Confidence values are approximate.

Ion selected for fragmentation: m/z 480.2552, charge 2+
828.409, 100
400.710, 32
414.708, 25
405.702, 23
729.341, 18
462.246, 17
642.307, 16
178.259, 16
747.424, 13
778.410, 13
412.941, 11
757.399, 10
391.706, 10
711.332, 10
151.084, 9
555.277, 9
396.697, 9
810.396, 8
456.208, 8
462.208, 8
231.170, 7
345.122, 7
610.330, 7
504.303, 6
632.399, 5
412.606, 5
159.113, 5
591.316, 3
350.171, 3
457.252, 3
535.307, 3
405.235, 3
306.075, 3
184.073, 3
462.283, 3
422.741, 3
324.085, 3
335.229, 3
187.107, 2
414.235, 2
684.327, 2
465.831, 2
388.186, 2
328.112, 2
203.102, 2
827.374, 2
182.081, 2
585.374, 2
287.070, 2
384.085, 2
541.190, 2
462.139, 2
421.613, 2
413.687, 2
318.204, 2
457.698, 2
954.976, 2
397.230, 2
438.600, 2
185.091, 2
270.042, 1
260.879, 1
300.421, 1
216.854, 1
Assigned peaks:
ion	m/z
y2 +VL	231.170
y3 +S	318.204
y4 +S	405.235
y5 +V	504.303
y6 +K	632.399
y7 +D	747.424
y8^2 +P	422.741
b3 +DPD	328.112
b4 +K	456.208
b5 +V	555.277
b6 +S	642.307
b7 +S	729.341
b8 +V	828.409
b8^2	414.708
b7-H2O	711.332
b8-H2O	810.396
b8-H2O^2	405.702
a2	185.091
int VS-CO	159.113
int VS	187.107
Likeliest peptide: DPDKVSSVL (almost certain)
PTMs: none
Chemical formula: C41H70N10O16
Mass error: -1.3 ppm
Matched intensity: 55%
Backbone bonds with an ion: 8 of 8
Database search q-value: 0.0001
Species: Homo sapiens
Precursor neutral mass: 958.496 Da
Order taken from the database: none

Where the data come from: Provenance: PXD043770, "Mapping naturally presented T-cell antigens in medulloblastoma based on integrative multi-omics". The sample is from Homo sapiens. Recorded for this sample: material: brain tumor tissue; clinical group: medulloblastoma; extract: HLA class I immunoprecipitation (W6/32). Keep in mind that nobody digested this sample with a protease before measuring it. MS instrument: Orbitrap Fusion Lumos | fragmentation: CID.